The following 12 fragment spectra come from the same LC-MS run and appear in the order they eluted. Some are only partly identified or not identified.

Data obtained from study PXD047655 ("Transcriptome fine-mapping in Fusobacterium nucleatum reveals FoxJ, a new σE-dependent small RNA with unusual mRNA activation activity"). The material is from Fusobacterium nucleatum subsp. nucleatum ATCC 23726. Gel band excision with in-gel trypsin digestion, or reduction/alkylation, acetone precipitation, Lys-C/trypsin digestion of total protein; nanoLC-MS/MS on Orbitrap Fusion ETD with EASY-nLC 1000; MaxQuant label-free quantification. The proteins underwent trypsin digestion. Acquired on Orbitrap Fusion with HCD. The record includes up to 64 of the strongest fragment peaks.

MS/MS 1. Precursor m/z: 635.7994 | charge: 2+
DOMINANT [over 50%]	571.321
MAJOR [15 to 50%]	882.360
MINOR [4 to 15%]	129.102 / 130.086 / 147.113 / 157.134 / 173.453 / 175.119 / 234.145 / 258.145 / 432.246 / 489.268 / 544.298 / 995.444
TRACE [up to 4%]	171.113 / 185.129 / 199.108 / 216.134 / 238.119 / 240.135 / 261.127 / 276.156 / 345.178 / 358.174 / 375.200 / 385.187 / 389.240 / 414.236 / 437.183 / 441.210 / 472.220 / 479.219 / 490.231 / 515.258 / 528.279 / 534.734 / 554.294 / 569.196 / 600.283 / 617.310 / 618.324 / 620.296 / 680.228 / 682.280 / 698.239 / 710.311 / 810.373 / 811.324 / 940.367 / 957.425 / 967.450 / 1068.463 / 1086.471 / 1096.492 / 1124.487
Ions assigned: 147.113 y1+, 276.156 y2+, 389.240 y3+, 957.425 y8+, 479.219 y8++, 1086.471 y9+, 600.283 y10++, 185.129 b2+, 710.311 b6+, 882.360 b8+, 995.444 b9+, 1124.487 b10+, 129.102 y1-H2O+, 130.086 y1-NH3+, 258.145 y2-H2O+, 1068.463 y9-H2O+, 534.734 y9-H2O++, 157.134 a2+, 967.450 a9+, 1096.492 a10+
Matches:
#1 ALESH[Carbamidomethyl]DGDIEK, 70%

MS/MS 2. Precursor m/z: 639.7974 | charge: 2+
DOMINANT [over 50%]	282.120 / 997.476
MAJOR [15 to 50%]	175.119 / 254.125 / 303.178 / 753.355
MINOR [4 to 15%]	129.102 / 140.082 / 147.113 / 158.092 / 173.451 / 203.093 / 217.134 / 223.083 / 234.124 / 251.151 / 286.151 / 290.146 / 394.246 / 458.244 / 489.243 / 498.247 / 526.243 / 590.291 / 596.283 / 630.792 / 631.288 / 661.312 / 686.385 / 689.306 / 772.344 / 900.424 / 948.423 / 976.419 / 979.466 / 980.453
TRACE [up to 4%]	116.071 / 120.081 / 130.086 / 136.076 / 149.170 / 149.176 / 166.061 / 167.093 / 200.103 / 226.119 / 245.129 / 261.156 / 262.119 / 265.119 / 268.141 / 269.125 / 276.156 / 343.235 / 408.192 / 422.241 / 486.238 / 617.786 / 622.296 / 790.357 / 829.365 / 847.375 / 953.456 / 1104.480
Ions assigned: 175.119 y1+, 303.178 y2+, 489.243 y4+, 590.291 y5+, 753.355 y6+, 900.424 y7+, 997.476 y8+, 596.283 y9++, 282.120 b2+, 526.243 b4+, 689.306 b5+, 790.357 b6+, 847.375 b7+, 976.419 b8+, 1104.480 b9+, 158.092 y1-NH3+, 286.151 y2-NH3+, 979.466 y8-H2O+, 980.453 y8-NH3+, 772.344 b6-H2O+, 829.365 b7-H2O+, 254.125 a2+, 498.247 a4+, 661.312 a5+, 948.423 a8+, 630.792 precursor-H2O++, 631.288 precursor-NH3++, 217.134 PF-CO internal, 245.129 PF internal, 265.119 YT internal, 408.192 PFY internal, 120.081 immonium F, 136.076 immonium Y
Matches:
#1 SH[Carbamidomethyl]PFYTGEQR, 75%

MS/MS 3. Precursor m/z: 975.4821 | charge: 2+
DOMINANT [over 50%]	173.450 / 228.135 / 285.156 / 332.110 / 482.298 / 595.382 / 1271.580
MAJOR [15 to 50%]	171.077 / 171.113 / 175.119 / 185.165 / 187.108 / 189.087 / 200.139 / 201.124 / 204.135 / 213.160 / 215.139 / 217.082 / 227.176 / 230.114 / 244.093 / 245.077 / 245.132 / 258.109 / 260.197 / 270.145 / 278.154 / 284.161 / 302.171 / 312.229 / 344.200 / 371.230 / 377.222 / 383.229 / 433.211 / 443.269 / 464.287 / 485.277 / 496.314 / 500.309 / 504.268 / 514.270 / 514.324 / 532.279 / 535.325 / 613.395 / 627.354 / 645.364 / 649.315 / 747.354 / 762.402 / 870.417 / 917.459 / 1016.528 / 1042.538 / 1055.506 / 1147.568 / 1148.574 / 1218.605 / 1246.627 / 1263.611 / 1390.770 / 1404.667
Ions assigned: 204.135 y2+, 649.315 y6+, 762.402 y7+, 1148.574 y11+, 1263.611 y12+, 228.135 b2+, 285.156 b3+, 187.108 y2-NH3+, 200.139 a2+
Matches:
#1 NIGMLSAN[Deamidated]EASVINETTGK, 65%

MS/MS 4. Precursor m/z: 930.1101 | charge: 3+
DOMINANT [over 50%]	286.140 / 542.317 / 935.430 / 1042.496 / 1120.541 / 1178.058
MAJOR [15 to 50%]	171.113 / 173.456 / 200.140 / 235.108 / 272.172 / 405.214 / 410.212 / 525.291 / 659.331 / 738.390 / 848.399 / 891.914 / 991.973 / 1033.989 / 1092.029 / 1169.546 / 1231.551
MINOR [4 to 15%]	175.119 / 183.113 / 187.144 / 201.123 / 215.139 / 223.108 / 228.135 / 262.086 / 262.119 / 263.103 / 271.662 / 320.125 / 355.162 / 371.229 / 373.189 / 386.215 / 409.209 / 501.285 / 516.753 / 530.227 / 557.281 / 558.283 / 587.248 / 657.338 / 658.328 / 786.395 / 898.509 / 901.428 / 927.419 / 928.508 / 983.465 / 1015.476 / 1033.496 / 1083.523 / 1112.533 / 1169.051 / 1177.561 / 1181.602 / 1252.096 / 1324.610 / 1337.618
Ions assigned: 175.119 y1+, 272.172 y2+, 542.317 y4+, 271.662 y4++, 657.338 y5+, 516.753 y8++, 848.399 y14++, 891.914 y15++, 935.430 y16++, 991.973 y17++, 1042.496 y18++, 1092.029 y19++, 1120.541 y20++, 1177.561 y21++, 171.113 b2+, 286.140 b3+, 525.291 y4-NH3+, 786.395 y6-H2O+, 901.428 y7-NH3+, 1015.476 y8-NH3+, 1231.551 y10-NH3+, 983.465 y17-NH3++, 1033.496 y18-H2O++, 1033.989 y18-NH3++, 1083.523 y19-NH3++, 1169.051 y21-NH3++, 530.227 b5-NH3+, 587.248 b6-NH3+, 183.113 VT-H2O internal, 187.144 TL-CO internal, 200.140 NI-CO internal, 201.123 VT internal, 215.139 TL internal, 228.135 NI internal, 235.108 DF-CO internal, 262.119 FN internal, 263.103 DF internal, 320.125 GDF internal, 371.229 GVTL internal, 1169.546 y21-NH3++ isotope, 1178.058 y21++ isotope
Matches:
#1 LGDFNGVTLSSGYNISENNFDNRPR via the M+2 peak, 60%
#2 LGDFN[Deamidated]GVTLSSGYNISENNFDNRPR via the M+1 peak, 40%
The extra dalton could be deamidation or an isotope peak.

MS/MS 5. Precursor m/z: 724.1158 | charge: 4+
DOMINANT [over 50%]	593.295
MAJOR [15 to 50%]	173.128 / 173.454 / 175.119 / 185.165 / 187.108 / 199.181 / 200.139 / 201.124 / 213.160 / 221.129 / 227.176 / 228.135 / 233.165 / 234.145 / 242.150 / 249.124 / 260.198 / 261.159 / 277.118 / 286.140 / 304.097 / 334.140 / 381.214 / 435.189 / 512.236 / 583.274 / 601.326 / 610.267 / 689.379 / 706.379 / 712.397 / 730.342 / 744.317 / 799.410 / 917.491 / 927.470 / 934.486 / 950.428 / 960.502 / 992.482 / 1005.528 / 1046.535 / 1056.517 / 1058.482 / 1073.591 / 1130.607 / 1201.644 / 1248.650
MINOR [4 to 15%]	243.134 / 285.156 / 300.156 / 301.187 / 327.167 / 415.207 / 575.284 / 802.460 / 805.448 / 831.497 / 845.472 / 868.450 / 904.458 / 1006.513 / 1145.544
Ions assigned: 260.198 y2+, 845.472 y7+, 960.502 y8+, 1073.591 y9+, 1130.607 y10+, 1201.644 y11+, 601.326 y11++, 917.491 y17++, 200.139 b2+, 744.317 b7+, 1058.482 b10+, 730.342 b14-NH3++, 301.187 a3+, 228.135 VAG internal, 242.150 AGI internal, 286.140 ADV internal, 334.140 FAD internal, 435.189 TFAD internal
Matches:
#1 AKEN[Deamidated]GENISNVTFADVAGIDEAKQELK via the M+2 peak, 70%
#2 AKENGEN[Deamidated]ISNVTFADVAGIDEAKQELK via the M+2 peak, 20%

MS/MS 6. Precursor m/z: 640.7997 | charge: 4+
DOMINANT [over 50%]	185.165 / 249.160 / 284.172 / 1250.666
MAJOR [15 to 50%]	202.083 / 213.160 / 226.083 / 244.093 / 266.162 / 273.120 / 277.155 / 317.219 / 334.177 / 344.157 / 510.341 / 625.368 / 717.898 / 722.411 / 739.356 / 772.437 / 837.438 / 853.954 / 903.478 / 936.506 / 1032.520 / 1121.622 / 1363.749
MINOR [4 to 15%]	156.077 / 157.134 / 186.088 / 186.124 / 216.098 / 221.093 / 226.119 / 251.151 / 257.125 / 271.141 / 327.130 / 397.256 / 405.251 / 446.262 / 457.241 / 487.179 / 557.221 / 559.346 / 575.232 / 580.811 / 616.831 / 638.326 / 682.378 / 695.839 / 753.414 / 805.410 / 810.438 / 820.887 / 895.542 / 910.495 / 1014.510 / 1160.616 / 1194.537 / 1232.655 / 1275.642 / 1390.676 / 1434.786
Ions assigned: 284.172 y2+, 397.256 y3+, 510.341 y4+, 625.368 y5+, 772.437 y6+, 903.478 y7+, 1032.520 y8+, 1160.616 y9+, 580.811 y9++, 1275.642 y10+, 638.326 y10++, 1390.676 y11+, 695.839 y11++, 739.356 y12++, 820.887 y13++, 277.155 b2+, 334.177 b3+, 266.162 y2-H2O+, 1014.510 y8-H2O+, 249.160 a2+, 271.141 GVN internal, 487.179 NENE internal
Matches:
#1 LYGVNENEYSN[Deamidated]DKEMFDLIHK via the M+1 peak, 90%

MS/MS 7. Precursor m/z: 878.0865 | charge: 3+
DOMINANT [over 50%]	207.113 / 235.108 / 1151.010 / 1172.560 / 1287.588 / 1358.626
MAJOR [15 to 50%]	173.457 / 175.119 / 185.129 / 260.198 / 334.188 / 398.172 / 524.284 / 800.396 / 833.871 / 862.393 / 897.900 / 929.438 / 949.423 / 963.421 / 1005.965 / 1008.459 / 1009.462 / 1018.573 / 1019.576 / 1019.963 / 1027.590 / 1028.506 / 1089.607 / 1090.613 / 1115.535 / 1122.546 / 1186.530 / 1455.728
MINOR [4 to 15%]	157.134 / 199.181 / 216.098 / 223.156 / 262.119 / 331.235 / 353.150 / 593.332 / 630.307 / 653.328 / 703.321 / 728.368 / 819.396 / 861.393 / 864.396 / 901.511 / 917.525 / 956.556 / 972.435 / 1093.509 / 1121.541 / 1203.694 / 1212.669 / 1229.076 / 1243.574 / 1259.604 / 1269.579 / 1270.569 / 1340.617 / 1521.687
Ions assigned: 260.198 y2+, 331.235 y3+, 593.332 y5+, 833.871 b14++, 897.900 b15++, 963.421 b16++, 1019.963 b17++, 1151.010 b19++, 1186.530 b20++
Matches:
#1 IEDTDRNRYTEGSEQMIFDALK via the M+1 peak, 90%

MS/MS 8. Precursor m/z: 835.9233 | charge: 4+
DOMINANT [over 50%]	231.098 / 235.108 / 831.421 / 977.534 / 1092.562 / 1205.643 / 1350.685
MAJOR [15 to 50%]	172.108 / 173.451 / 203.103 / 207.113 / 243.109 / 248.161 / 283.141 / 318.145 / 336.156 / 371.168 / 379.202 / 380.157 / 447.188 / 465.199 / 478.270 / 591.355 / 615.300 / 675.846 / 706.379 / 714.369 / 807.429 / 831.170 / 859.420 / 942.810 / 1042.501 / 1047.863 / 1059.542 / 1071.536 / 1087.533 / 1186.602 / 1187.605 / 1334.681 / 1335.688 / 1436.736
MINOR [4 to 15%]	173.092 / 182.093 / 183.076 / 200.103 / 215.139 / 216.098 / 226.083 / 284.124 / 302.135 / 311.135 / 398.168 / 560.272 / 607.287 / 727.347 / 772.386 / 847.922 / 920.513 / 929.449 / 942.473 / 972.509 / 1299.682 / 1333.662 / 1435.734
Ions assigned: 607.287 y6+, 1350.685 y12+, 675.846 y12++, 942.473 y25+++, 200.103 b2+, 1333.662 y12-NH3+, 182.093 b2-H2O+, 183.076 b2-NH3+, 311.135 b4-NH3+, 398.168 b5-NH3+, 727.347 b15-H2O++, 847.922 b17-H2O++, 929.449 b18-H2O++, 172.108 a2+, 831.170 precursor-NH3++++, 831.421 precursor-NH3++++ isotope, 942.810 y25+++ isotope
Matches:
#1 QAGASVGC[Carbamidomethyl]SRPVAETLQYLPLDRYVGMSGQK via the M+2 peak, 60%

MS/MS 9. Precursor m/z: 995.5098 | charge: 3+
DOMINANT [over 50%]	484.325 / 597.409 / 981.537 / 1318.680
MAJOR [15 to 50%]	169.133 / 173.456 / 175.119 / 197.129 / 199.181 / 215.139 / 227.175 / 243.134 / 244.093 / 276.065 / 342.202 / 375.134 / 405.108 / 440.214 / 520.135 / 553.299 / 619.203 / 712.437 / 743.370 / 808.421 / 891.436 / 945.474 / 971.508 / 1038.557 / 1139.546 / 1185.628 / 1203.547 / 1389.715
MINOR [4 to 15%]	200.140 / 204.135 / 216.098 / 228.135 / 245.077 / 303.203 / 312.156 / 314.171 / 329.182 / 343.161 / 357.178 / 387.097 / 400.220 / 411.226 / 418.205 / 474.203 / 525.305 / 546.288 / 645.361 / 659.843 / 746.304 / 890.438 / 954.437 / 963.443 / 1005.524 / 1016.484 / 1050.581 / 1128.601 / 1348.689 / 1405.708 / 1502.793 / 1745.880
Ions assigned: 204.135 y2+, 303.203 y3+, 546.288 y5+, 645.361 y6+, 808.421 y7+, 945.474 y8+, 1318.680 y11+, 659.843 y11++, 1389.715 y12+, 1502.793 y13+, 1745.880 y15+, 971.508 y17++, 227.175 b2+, 342.202 b3+, 746.304 b6+, 199.181 a2+, 312.156 PVN[Deamidated] internal, 314.171 DVV internal, 343.161 VN[Deamidated]Q internal, 357.178 N[Deamidated]QI internal, 375.134 C[Carbamidomethyl]DV internal, 387.097 DEC[Carbamidomethyl]-H2O internal, 405.108 DEC[Carbamidomethyl] internal, 411.226 VPVN[Deamidated] internal, 440.214 PVN[Deamidated]Q internal, 474.203 C[Carbamidomethyl]DVV internal, 520.135 DEC[Carbamidomethyl]D internal, 553.299 PVN[Deamidated]QI internal
Matches:
#1 LLDEC[Carbamidomethyl]DVVVPVN[Deamidated]QIAPYLHYVNEVGK, 90%
#2 LLDEC[Carbamidomethyl]DVVVPVNQ[Deamidated]IAPYLHYVNEVGK, 10%
The site of the modification is ambiguous.

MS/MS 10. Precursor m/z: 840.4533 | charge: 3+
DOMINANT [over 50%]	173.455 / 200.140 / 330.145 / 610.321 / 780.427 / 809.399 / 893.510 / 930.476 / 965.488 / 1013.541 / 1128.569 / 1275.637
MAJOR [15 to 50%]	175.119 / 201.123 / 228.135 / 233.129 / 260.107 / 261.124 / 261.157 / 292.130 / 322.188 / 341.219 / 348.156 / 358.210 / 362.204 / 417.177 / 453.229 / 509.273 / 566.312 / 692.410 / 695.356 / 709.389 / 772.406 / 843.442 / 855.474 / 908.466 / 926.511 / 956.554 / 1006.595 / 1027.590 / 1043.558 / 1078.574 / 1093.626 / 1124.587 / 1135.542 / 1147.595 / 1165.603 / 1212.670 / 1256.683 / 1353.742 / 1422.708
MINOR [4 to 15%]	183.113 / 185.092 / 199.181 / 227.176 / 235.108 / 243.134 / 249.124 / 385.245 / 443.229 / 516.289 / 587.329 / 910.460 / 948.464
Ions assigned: 261.157 y2+, 362.204 y3+, 509.273 y4+, 610.321 y5+, 709.389 y6+, 780.427 y7+, 893.510 y8+, 1006.595 y9+, 1093.626 y10+, 1256.683 y11+, 1353.742 y12+, 855.474 y16++, 322.188 b3+, 453.229 b4+, 566.312 b5+, 695.356 b6+, 809.399 b7+, 908.466 b8+, 965.488 b9+, 1078.574 b10+, 1165.603 b11+, 948.464 b9-NH3+, 1147.595 b11-H2O+, 183.113 IS-H2O internal, 185.092 SP internal, 199.181 IL-CO internal, 201.123 IS internal, 227.176 IL internal, 233.129 PY-CO internal, 243.134 IE internal, 249.124 TF internal, 261.124 PY internal, 330.145 SPY-H2O internal, 348.156 SPY internal, 385.245 SILA internal
Matches:
#1 IAHMIENVGISPYSILAVTFTNK via the M+1 peak, 99%

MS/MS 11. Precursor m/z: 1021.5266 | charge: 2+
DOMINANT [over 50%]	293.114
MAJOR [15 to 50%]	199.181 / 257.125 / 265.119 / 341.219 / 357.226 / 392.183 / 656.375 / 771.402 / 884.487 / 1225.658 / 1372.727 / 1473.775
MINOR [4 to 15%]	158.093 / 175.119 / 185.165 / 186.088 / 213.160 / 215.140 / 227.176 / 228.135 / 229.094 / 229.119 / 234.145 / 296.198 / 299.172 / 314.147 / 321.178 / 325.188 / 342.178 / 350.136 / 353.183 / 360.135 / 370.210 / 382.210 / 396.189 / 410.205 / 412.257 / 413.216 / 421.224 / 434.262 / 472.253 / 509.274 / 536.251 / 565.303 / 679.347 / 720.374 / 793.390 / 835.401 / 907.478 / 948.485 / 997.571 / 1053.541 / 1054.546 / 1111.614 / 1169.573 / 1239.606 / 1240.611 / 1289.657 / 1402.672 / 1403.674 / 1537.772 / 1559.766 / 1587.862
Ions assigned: 234.145 y2+, 321.178 y3+, 434.262 y4+, 565.303 y5+, 679.347 y6+, 793.390 y7+, 1053.541 y9+, 1239.606 y11+, 1402.672 y12+, 227.176 b2+, 341.219 b3+, 412.257 b4+, 199.181 a2+, 1054.546 y9+ isotope, 1240.611 y11+ isotope, 1403.674 y12+ isotope
Matches:
#1 LINAAGVYADFINNMLSSK via the M+1 peak, 99%

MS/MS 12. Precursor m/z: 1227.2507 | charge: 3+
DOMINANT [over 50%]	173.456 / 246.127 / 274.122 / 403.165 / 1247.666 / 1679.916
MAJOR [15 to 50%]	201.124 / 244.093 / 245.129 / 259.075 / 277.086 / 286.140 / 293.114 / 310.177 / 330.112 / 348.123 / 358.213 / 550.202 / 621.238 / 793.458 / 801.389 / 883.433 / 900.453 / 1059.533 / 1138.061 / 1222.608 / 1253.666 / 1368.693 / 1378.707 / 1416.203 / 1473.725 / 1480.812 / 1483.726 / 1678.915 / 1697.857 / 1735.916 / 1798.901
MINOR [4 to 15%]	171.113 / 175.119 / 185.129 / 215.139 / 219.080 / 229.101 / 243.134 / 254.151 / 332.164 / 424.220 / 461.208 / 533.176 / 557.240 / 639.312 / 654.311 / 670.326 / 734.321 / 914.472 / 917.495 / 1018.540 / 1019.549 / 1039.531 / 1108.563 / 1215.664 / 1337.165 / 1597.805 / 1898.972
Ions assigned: 310.177 y2+, 424.220 y3+, 639.312 y5+, 883.433 y7+, 1039.531 y8+, 1253.666 y10+, 1368.693 y11+, 1483.726 y12+, 1697.857 y14+, 1798.901 y15+, 1222.608 y22++, 274.122 b2+, 403.165 b3+, 550.202 b4+, 621.238 b5+, 734.321 b6+, 557.240 b5-CH4SO+, 670.326 b6-CH4SO+, 246.127 a2+, 286.140 LDG internal, 330.112 EM[Oxidation]A-H2O internal, 332.164 M[Oxidation]AL internal, 348.123 EM[Oxidation]A internal, 461.208 LEM[Oxidation]A internal
Matches:
#1 C[Carbamidomethyl]LEM[Oxidation]ALDGTLDGLSASMVTTLDDTLRPFSQNYK via the M+1 peak, 99%